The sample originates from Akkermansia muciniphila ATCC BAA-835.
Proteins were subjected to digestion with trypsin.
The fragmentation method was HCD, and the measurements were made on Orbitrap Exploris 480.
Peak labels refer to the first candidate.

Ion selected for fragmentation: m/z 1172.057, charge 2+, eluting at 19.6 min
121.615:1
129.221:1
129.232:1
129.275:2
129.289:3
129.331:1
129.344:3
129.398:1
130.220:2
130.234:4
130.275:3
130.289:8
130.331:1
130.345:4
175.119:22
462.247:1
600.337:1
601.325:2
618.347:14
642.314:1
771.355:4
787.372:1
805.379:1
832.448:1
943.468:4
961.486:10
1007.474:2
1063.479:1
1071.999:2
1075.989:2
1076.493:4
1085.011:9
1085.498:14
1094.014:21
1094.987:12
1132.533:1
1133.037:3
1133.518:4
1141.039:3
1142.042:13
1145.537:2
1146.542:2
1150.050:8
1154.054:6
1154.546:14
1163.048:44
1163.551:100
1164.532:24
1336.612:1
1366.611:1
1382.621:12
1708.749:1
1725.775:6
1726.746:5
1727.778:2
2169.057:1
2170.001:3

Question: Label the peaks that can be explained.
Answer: 175.12 y1 +R, 618.35 y4 +WTR, 832.45 y6 +VD, 961.49 y7 +E, 1076.49 y8 +D, 1336.61 y10 +PY, 1094.01 y17 2+, 642.31 b5, 771.36 b6 +E, 1007.47 b8 +VH, 1382.62 b11 +PYD, 1725.78 b14 +EVD, 1085.01 b17 2+ +WTR, 600.34 y4-H2O, 601.33 y4-NH3, 943.47 y7-H2O, 2170.00 y17-NH3, 1085.50 y17-NH3 2+, 1708.75 b14-NH3, 1075.99 b17-H2O 2+, 1163.05 prec-H2O 2+, 1163.55 prec-NH3 2+

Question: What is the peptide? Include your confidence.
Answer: RFSHNEVHPYDEVDWTRR (99%)

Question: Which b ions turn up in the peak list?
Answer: b5, b6, b8, b11, b14 and b17.

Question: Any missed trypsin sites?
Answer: 2: after R1 and R17.

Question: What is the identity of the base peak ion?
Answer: The peak at m/z 1163.551 belongs to prec-NH3 2+, i.e. the whole peptide after loss of ammonia.

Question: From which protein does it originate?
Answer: Vitamin B12-dependent ribonucleotide reductase (Amuc_1970, B2UNR7), residues 35 to 52.